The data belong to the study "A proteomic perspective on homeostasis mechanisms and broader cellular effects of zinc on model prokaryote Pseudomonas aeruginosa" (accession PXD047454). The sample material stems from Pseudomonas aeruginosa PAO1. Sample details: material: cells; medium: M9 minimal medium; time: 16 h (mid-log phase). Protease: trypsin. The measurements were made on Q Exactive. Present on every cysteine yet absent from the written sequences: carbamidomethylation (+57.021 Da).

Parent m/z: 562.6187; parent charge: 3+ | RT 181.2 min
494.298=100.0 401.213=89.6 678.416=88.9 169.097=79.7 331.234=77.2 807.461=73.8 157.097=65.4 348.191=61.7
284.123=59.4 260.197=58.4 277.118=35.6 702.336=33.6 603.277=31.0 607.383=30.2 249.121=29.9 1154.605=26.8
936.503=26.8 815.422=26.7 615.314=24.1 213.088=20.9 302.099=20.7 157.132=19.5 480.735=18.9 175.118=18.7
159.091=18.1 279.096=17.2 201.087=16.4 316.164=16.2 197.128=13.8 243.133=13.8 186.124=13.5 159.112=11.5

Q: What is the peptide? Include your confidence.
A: GVYDPAFEEALYALK (0.99)

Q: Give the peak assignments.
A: y2 = 260.20; y3 = 331.23; y4 = 494.30; y5 = 607.38; y6 = 678.42; y7 = 807.46; y8 = 936.50; y10 = 1154.61; b2 = 157.10; b6 = 603.28; internal-PA = 169.10; internal-EA = 201.09; internal-DP = 213.09; internal-FE-CO = 249.12; internal-FE = 277.12; internal-YD = 279.10; internal-DPA = 284.12; internal-PAF = 316.16; internal-ALY = 348.19

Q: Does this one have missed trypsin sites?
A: None.

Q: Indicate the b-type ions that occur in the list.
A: b2 and b6.